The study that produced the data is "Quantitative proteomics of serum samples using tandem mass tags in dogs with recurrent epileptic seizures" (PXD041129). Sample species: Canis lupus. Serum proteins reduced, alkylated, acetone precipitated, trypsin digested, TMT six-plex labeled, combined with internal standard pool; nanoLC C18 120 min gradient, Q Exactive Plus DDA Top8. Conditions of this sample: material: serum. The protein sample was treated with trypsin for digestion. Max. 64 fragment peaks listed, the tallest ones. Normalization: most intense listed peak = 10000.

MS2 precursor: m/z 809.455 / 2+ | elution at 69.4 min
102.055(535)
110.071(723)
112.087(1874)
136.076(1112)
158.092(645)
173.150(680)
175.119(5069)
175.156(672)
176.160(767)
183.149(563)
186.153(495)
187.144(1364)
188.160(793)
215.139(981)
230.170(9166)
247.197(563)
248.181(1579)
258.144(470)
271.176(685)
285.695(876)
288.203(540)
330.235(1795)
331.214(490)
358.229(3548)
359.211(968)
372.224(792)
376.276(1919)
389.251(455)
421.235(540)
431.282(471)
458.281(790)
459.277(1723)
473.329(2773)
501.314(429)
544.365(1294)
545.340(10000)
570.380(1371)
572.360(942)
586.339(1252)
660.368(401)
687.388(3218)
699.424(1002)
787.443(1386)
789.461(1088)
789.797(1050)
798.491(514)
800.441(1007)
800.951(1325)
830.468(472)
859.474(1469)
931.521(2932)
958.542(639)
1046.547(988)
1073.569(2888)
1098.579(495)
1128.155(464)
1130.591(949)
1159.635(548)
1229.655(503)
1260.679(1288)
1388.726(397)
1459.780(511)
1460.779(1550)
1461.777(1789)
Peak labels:
175.12  y1
288.20  y2
389.25  y3
545.34  y5
660.37  y6
830.47  y8
931.52  y9
1046.55  y10
1159.64  y11
1260.68  y12
358.23  b1
459.28  b2
572.36  b3
687.39  b4
859.47  b6
958.54  b7
1073.57  b8
1130.59  b9
1229.66  b10
158.09  y1-NH3
271.18  y2-NH3
372.22  y3-NH3
330.24  a1
431.28  a2
544.37  a3
800.44  parent-H2O++
187.14  internal TL-CO
215.14  internal TL
258.14  internal GVT
112.09  Imm-R-NH3
230.17  whole tag
First choice: (+229.16)-QTLDTAVDGVTIR (firm, 99%)
Modified residues: a TMT 6/10/11-plex tag on the N-terminus | Molecular formula: C66[13C]4H121N18[15N]O24 | Calculated monoisotopic mass: 1616.8936 Da | Backbone bonds with an ion: 12 of 12 | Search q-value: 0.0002 | Protein: Inter-alpha-trypsin inhibitor heavy chain H1 (ITIH1, A0A8I3Q1V1) | Taxon: Canis lupus